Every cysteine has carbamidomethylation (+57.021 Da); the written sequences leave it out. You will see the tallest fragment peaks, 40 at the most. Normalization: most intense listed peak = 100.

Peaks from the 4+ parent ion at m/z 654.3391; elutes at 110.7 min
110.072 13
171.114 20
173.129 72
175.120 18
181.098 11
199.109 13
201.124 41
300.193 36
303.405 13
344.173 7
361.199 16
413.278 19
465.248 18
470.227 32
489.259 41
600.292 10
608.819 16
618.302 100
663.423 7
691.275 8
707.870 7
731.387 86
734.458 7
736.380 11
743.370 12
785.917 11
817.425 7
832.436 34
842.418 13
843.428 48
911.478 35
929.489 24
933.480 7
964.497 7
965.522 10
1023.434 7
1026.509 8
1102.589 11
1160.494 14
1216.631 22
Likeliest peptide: SIVLLHACAHNPTGVDPTLEQWR
How sure: near certain
Modifications: only the fixed ones
Formula: C115H180N34O34S
Monoisotopic mass: 2613.3122 Da
Precursor mass error: +5.8 ppm
Intensity explained: 91%
Bond coverage: 18 of 22
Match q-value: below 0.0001
Measured neutral mass: 2613.327 Da
Residues the ladder does not order: S1-I2, L5-H6, C8-A9, P12-T13
Peak annotations: y1 = 175.120, y2 = 361.199, y3 = 489.259, y4 = 618.302, y5 = 731.387, y6 = 832.436, y7 = 929.489, y7^2+ = 465.248, b2 = 201.124, b3 = 300.193, b4 = 413.278, b6 = 663.423, b7 = 734.458, b9 = 965.522, b10 = 1102.589, b11 = 1216.631, b11^2+ = 608.819, b13^2+ = 707.870, b14^2+ = 736.380, b15^2+ = 785.917, b16^2+ = 843.428, y2-NH3 = 344.173, y4-H2O = 600.292, y7-H2O = 911.478, y8-H2O = 1026.509, b18-H2O^2+ = 933.480, a2 = 173.129, internal PT-CO = 171.114, internal PT-H2O = 181.098, internal PT = 199.109, internal PTGVD = 470.227, immonium H = 110.072

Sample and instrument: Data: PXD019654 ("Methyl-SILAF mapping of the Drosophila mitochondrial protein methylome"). Taxon: Drosophila melanogaster. Enzyme: trypsin. Fragmentation mode: HCD.